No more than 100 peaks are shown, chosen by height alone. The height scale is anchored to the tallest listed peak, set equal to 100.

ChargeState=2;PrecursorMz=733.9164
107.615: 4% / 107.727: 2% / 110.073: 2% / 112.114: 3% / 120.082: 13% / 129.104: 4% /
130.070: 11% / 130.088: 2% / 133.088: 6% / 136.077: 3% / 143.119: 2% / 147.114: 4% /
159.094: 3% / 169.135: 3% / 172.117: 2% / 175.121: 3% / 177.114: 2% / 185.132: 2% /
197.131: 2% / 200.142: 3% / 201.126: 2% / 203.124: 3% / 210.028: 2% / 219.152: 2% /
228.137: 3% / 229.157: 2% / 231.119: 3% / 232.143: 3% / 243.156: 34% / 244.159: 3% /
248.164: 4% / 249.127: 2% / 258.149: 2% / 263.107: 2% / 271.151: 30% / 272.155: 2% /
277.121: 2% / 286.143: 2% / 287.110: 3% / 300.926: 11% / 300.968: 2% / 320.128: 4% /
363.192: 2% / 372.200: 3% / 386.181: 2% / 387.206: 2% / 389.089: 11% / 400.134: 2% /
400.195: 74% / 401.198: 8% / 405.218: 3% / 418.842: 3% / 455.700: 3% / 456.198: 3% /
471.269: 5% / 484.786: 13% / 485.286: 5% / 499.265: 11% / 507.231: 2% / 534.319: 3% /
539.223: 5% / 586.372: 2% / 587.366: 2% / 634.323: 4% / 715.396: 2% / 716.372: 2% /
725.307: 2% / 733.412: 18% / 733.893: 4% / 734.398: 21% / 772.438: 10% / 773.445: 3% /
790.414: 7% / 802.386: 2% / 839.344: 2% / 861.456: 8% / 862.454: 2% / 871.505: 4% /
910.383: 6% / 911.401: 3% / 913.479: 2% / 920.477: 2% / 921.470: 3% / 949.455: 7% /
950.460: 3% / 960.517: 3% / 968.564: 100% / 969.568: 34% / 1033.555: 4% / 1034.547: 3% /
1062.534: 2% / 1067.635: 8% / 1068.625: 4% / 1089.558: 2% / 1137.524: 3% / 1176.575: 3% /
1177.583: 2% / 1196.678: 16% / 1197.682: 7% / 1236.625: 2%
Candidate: (+26)-IMEVPVGEQLIGR, 0.85
Precursor mass error: +15.0 ppm; Matched intensity: 58%; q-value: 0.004; Residues the ladder does not order: I1-M2, G7-E8, Q9-I11
Matched peaks:
112.114,a1
169.135,int. VP-CO
175.121,y1
197.131,int. VP
232.143,y2
243.156,a2
244.159,a2 isotope
271.151,b2
272.155,b2 isotope
286.143,int. VGE
372.200,a3
400.195,b3
401.198,b3 isotope
471.269,a4
484.786,y9++
485.286,y9++ isotope
499.265,b4
534.319,y10++
586.372,y5
772.438,y7
773.445,y7 isotope
871.505,y8
968.564,y9
969.568,y9 isotope
1067.635,y10
1196.678,y11
1197.682,y11 isotope

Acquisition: The sample: material: bacterial cells; medium: meat simulation medium; time: exponential growth phase. The protease used was trypsin. The peptide ions were fragmented by HCD; the mass spectrometer was Q Exactive HF-X.